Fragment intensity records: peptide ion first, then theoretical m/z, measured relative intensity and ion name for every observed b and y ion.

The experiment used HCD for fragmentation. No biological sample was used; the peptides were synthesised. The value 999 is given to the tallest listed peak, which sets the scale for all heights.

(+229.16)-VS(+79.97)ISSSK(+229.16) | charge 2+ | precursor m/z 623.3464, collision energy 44
329.2386 729 b1+
376.2757 999 y1+
463.3078 370 y2+
550.3398 330 y3+
637.3718 679 y4+
750.4559 200 y5+

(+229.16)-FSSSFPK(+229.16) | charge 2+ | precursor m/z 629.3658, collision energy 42
376.2757 200 y1+
377.2386 230 b1+
464.2707 160 b2+
473.3285 999 y2+
551.3027 160 b3+
620.3969 80 y3+
638.3347 300 b4+
707.4290 70 y4+
785.4031 170 b5+
794.4610 50 y5+
881.4930 100 y6+

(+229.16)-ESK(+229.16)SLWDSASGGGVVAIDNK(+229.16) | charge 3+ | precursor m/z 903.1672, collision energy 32
376.2757 182 y1+
445.7710 91 b4++
490.3187 636 y2+
502.3130 182 b5++
595.3527 182 b6++
605.3456 545 y3+
652.8661 999 b7++
696.3822 272 b8++
718.4297 454 y4+
731.9008 363 b9++
775.4167 182 b10++
789.4668 726 y5+
803.9275 91 b11++
832.4382 182 b12++
860.9490 545 b13++
888.5352 545 y6+
890.5347 91 b4+
910.4832 636 b14++
960.0174 363 b15++
995.5359 182 b16++
1158.6680 91 y10+
1245.7001 91 y11+

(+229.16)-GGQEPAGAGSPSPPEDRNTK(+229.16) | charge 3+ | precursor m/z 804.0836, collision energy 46
287.1917 210 b1+
344.2131 370 b2+
374.2374 200 y4++
376.2757 210 y1+
431.7508 90 y5++
472.2717 749 b3+
477.3234 130 y2+
591.3663 220 y3+
593.3249 130 y8++
601.3143 999 b4+
636.8409 30 y9++
685.3673 50 y10++
698.3671 120 b5+
747.4675 140 y4+
769.4042 160 b6+
826.4257 200 b7+
862.4944 70 y5+
897.4628 100 b8+
954.4843 80 b9+
1041.5162 70 b10+
1088.5897 60 y7+
1185.6425 90 y8+
1369.7273 40 y10+

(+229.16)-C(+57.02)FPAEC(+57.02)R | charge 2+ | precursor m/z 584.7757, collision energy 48
175.1190 559 y1+
335.1496 669 y2+
390.2009 999 b1+
464.1922 40 y3+
535.2293 40 y4+
537.2693 609 b2+
632.2820 170 y5+
634.3220 60 b3+
705.3591 120 b4+
779.3505 60 y6+
834.4017 30 b5+

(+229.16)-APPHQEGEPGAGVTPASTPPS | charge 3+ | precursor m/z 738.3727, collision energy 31
203.1026 220 y2+
300.1554 999 y3+
301.2073 50 b1+
380.7188 20 b5++
401.2031 30 y4+
445.2401 30 b6++
473.7508 20 b7++
538.2722 130 b8++
586.7985 10 b9++
615.3093 40 b10++
632.3718 30 b4+
650.8278 90 b11++
656.3250 30 y7+
679.3386 180 b12++
728.8727 230 b13++
757.3727 60 y8+
760.4304 20 b5+
779.3966 250 b14++
827.9230 20 b15++
863.4415 50 b16++
889.4730 30 b6+
946.4944 10 b7+
1075.5370 140 b8+
1456.7382 20 b13+

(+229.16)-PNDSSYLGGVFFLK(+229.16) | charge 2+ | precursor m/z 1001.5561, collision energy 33
376.2757 599 y1+
441.2659 70 b2+
489.3598 210 y2+
556.2928 999 b3+
636.4282 210 y3+
643.3249 90 b4+
730.3569 120 b5+
783.4966 250 y4+
882.5651 30 y5+
893.4202 200 b6+
939.5865 70 y6+
996.6080 240 y7+
1006.5043 200 b7+
1063.5258 80 b8+
1109.6920 90 y8+
1120.5472 120 b9+
1219.6156 130 b10+
1272.7554 50 y9+
1359.7874 40 y10+
1366.6841 80 b11+
1446.8195 210 y11+
1513.7524 50 b12+
1626.8365 50 b13+

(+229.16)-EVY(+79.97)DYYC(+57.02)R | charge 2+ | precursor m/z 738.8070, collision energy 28
175.1190 350 y1+
335.1496 250 y2+
359.2128 280 b1+
458.2812 110 b2+
498.2129 100 y3+
661.2762 939 y4+
701.3109 40 b3+
816.3378 999 b4+
979.4011 230 b5+
1019.3329 60 y6+
1118.4012 130 y7+
1142.4645 260 b6+
1302.4951 120 b7+

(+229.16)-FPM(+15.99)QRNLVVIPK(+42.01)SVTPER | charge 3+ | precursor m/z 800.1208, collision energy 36
175.1190 509 y1+
377.2386 480 b1+
401.2143 230 y3+
478.2640 310 y8++
502.2620 130 y4+
534.8060 160 y9++
584.3402 400 y10++
616.3446 110 b8++
633.8745 609 y11++
665.8788 180 b9++
688.3624 170 y6+
690.4165 360 y12++
722.4208 230 b10++
858.4680 150 y7+
955.5208 999 y8+
1068.6047 250 y9+
1167.6732 250 y10+
1266.7416 140 y11+
1379.8257 130 y12+
1493.8687 110 y13+

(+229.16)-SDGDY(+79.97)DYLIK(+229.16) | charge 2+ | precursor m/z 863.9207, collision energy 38
317.2022 190 b1+
376.2757 999 y1+
432.2292 749 b2+
489.2506 50 b3+
489.3598 370 y2+
602.4438 160 y3+
604.2776 390 b4+
765.5072 360 y4+
847.3073 60 b5+
880.5341 30 y5+
962.3342 370 b6+
1123.5638 60 y6+
1125.3975 150 b7+
1238.4816 150 b8+
1295.6122 120 y8+
1351.5657 80 b9+
1410.6392 20 y9+

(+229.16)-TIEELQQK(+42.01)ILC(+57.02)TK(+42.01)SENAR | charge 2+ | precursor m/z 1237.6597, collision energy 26
175.1190 380 y1+
246.1561 210 y2+
331.2179 330 b1+
360.1990 380 y3+
444.3019 539 b2+
489.2416 140 y4+
573.3445 599 b3+
576.2736 430 y5+
702.3871 719 b4+
746.3792 230 y6+
815.4712 579 b5+
847.4268 410 y7+
943.5298 679 b6+
1007.4575 849 y8+
1071.5884 270 b7+
1120.5415 999 y9+
1233.6256 450 y10+
1241.6938 470 b8+
1354.7780 619 b9+
1403.7311 370 y11+
1467.8621 280 b10+
1659.8483 190 y13+

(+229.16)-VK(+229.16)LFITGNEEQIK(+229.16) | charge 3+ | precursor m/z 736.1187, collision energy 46
329.2386 400 b1+
343.7519 619 b2++
376.2757 999 y1+
400.2939 739 b3++
473.8281 769 b4++
489.3598 380 y2+
530.3702 300 b5++
580.8940 100 b6++
609.4047 90 b7++
617.4184 130 y3+
666.4262 100 b8++
686.4965 280 b2+
730.9475 40 b9++
746.4610 80 y4+
795.4688 20 b10++
799.5806 150 b3+
875.5035 20 y5+
946.6490 120 b4+
1046.5680 20 y7+
1059.7330 40 b5+
1147.6156 20 y8+
1160.7808 10 b6+
1331.8451 10 b8+